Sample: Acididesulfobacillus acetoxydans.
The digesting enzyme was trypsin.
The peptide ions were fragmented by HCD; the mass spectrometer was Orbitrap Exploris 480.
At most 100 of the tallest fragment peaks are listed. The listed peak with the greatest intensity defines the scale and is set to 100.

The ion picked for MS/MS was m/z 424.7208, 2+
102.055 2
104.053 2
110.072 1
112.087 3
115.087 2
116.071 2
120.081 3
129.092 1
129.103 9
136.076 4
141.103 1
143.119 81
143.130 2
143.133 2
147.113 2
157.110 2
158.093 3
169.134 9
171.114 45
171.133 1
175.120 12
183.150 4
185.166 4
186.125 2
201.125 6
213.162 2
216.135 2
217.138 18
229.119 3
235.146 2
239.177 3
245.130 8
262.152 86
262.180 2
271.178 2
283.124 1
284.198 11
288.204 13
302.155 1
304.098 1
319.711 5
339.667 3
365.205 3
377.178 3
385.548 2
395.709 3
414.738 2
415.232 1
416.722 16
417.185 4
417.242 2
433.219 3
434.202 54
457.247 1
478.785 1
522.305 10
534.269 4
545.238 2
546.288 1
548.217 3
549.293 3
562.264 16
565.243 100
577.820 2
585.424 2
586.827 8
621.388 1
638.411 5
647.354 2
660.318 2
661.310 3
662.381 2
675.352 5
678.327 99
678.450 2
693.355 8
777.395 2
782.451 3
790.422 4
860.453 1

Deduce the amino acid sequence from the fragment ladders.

The 2+ precursor ion, m/z 424.7208, has neutral mass 847.427 Da.

For the y series, read from the C-terminus and start from water plus a proton (19.018):
y1 175.120: +156.102 = R
y2 262.152: +87.032 = S
y3 377.178: +115.026 = D
y4 434.202: +57.024 = G
y5 565.243: +131.041 = M
y6 678.327: +113.084 = L/I
y7 777.395: +99.068 = V
Last y ion to whole peptide (MH+): 71.04 = A

b series, N-terminal end first, starting from the mass of a proton (1.007):
b2 171.114: +170.107 = a gap that fits A + V, or G + L/I (order open)
b3 284.198: +113.084 = L/I

The peptide that matches is AVIMGDSR, with a calculated mass of 847.422 Da. The masses do not tell L from I, so that choice is not read from the ladders.

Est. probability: 99%
Fragment annotation:
104.053,imm M
112.087,imm R-NH3
143.119,a2
157.110,y1-H2O
158.093,y1-NH3
171.114,b2
175.120,y1
185.166,internal-VI-CO
213.162,internal-VI
262.152,y2
283.124,y5++
284.198,b3
302.155,internal-IMG
304.098,internal-MGD
339.667,y6++
377.178,y3
417.185,internal-IMGD
434.202,y4
548.217,y5-NH3
565.243,y5
660.318,y6-H2O
678.327,y6
777.395,y7